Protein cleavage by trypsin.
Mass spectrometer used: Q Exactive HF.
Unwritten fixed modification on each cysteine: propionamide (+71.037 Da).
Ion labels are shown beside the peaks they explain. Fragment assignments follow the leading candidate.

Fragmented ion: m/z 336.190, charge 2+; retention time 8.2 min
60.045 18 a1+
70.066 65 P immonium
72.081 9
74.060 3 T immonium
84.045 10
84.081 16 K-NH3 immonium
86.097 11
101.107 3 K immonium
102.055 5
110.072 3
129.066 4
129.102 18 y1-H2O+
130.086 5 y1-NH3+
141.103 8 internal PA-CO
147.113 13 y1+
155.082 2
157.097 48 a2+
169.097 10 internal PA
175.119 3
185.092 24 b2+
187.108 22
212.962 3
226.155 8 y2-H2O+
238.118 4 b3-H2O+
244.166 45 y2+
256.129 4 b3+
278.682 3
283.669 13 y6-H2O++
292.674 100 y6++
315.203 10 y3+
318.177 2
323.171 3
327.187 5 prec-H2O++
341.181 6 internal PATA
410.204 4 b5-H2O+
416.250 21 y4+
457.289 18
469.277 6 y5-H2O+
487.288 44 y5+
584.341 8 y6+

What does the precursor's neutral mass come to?
670.365 Da, from (m/z − 1.00728) × 2.

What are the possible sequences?
1) SPATAPK - 0.99

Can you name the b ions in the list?
b2 and b3.

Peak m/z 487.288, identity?
m/z 487.288 = y5+; the last 5 residues (ATAPK), charge 1+.